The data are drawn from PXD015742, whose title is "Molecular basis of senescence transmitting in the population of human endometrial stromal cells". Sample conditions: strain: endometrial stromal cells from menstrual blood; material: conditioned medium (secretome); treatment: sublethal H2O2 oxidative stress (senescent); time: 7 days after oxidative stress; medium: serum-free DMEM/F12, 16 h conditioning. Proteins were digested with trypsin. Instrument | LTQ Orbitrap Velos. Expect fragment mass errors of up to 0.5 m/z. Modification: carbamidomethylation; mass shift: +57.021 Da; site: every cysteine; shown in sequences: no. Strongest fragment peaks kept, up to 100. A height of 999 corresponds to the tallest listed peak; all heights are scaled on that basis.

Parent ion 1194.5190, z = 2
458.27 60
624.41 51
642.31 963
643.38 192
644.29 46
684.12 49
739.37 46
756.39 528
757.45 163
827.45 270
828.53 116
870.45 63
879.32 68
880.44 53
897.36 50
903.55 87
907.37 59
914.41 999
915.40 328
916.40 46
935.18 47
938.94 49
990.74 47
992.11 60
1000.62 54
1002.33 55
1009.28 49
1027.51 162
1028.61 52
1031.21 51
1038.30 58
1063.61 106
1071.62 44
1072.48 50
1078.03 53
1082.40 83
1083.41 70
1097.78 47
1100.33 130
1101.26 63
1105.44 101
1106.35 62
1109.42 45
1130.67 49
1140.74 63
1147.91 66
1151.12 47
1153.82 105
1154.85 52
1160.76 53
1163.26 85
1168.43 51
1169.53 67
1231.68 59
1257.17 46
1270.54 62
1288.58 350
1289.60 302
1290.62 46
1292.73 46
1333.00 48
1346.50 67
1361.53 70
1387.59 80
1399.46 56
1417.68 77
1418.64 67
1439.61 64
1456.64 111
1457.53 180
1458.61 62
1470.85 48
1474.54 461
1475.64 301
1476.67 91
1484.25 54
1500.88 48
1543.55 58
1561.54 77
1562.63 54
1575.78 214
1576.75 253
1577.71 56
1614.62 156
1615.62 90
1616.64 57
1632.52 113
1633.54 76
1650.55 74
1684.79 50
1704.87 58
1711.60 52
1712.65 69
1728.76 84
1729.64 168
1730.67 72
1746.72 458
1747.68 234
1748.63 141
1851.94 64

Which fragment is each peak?
458.27 y4
642.31 y6
756.39 y7
827.45 y8
914.41 y9
1027.51 y10
1288.58 y12
1417.68 y13
1575.78 y15
1704.87 y16
1063.61 y19^2+
684.12 b5
1100.33 b9
1361.53 b11
1561.54 b13
1632.52 b14
1746.72 b15
624.41 y6-H2O
739.37 y7-NH3
1169.53 y11-H2O
1270.54 y12-H2O
1456.64 y14-H2O
1082.40 b9-H2O
1457.53 b12-NH3
1543.55 b13-H2O
1614.62 b14-H2O
1728.76 b15-H2O
1729.64 b15-NH3
1474.54 b12 or y14
643.38 y6 iso1
757.45 y7 iso1
828.53 y8 iso1
915.40 y9 iso1
1028.61 y10 iso1
1101.26 b9 iso1
1289.60 y12 iso1
1418.64 y13 iso1
1458.61 b12-NH3 iso1
1562.63 b13 iso1
1576.75 y15 iso1
1615.62 b14-H2O iso1
1633.54 b14 iso1
1730.67 b15-NH3 iso1
1747.68 b15 iso1

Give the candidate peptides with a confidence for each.
VYCNM[Oxidation]ETGETCISANPSSVPR (99%)

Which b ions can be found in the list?
b5, b9, b11, b13, b14 and b15.

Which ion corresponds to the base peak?
The peak at m/z 914.41 comes from y9, that is, the last 9 residues (SANPSSVPR), charge 1+.